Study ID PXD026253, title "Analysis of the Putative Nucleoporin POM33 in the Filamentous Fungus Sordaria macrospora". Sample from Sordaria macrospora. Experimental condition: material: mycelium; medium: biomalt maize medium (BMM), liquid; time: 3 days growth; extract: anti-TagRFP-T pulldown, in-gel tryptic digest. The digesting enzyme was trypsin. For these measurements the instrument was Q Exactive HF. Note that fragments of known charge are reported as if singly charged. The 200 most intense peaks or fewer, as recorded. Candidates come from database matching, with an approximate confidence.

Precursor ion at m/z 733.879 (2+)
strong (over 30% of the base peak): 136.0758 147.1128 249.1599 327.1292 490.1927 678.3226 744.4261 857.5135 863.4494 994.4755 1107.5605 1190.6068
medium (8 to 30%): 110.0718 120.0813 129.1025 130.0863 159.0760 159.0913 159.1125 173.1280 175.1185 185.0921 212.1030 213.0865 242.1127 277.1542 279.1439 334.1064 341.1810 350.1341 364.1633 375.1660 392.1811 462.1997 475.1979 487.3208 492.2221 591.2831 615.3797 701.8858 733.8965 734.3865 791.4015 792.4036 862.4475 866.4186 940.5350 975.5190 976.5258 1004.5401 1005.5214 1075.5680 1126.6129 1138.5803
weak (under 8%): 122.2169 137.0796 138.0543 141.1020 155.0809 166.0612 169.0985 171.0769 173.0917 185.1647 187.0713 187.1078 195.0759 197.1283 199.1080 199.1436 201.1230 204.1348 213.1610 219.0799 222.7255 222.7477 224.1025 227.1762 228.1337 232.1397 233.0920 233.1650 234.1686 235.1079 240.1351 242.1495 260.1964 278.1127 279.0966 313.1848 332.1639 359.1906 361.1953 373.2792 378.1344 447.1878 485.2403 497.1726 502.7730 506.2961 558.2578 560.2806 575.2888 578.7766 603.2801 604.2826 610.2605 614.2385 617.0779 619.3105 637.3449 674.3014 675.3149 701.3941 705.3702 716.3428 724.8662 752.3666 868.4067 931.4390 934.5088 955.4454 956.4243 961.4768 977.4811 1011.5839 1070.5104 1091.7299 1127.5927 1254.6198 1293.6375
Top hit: LYDAM(+15.99)LEQNLIK, probability 99%
Modifications: oxidation on M5; Elemental formula: C65H107N15O21S; Explained intensity: 37%; Cleavages seen: 10 of 11; Species: Sordaria macrospora; Stretches of unproven order: L1-Y2
Fragment matches: y1-H2O at 129.1025, y1-NH3 at 130.0863, immonium Y at 136.0758, immonium Y 13C at 137.0796, y1 at 147.1128, a2 at 249.1599, y2 at 260.1964, b2 at 277.1542, int(AM(+15.99)L) at 332.1639, int(DAM(+15.99)) at 334.1064, int(YDA) at 350.1341, y3 at 373.2792, b3 at 392.1811, int(DAM(+15.99)L) at 447.1878, y4 at 487.3208, int(YDAM(+15.99)) at 497.1726, y8++ at 502.7730, b5 at 610.2605, y5 at 615.3797, parent-CH4SO++ at 701.8858, parent-H2O++ at 724.8662, y6 at 744.4261, y7 at 857.5135, y8 at 1004.5401, y9-CH4SO at 1011.5839, y9 at 1075.5680, y10-CH4SO at 1126.6129, y10 at 1190.6068